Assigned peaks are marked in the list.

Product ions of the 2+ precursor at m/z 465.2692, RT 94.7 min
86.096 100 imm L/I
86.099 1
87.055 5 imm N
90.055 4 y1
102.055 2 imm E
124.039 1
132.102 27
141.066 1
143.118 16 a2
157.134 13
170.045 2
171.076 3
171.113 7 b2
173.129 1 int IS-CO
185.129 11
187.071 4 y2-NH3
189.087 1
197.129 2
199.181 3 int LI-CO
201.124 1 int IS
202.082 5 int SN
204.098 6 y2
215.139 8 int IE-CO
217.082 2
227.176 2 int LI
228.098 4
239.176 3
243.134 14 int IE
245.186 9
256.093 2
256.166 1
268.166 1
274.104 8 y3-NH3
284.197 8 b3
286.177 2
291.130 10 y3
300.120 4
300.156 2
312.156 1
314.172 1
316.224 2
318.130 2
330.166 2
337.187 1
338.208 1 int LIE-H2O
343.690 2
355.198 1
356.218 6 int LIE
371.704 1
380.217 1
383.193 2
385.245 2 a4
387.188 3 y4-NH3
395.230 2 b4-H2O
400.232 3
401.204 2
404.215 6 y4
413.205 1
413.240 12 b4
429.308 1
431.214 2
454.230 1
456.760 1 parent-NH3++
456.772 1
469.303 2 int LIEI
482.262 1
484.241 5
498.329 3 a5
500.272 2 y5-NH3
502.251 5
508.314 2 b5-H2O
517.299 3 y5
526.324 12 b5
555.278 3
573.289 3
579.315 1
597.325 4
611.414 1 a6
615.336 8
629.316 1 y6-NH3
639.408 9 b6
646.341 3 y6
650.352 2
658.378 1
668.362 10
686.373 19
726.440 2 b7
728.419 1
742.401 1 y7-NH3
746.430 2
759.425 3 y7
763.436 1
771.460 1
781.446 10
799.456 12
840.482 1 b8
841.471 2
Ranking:
* GLIEIISNA	almost certain, 99%
Calculated mass: 928.5229 Da; Precursor error: +1.0 ppm; Explained intensity: 57%; Bond coverage: 7 of 8; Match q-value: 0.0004; From protein: U5 small nuclear ribonucleoprotein 200 kDa helicase (SNRNP200, O75643); Precursor neutral mass: 928.524 Da; Order not shown by the fragments: G1-L2

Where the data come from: Organism of origin: Homo sapiens. The sample: run type: fraction series; strain: SK-N-MC expressing HLA-A*02:01; material: cells; health: Ewing sarcoma; treatment: interferon gamma; dose: 100 IU/mL; time: 24 h; extract: HLA class I peptides (bb7.2 immunoprecipitation); fraction: 10. No protease was added before measurement. The instrument in this experiment was Orbitrap Fusion; ions were fragmented by HCD.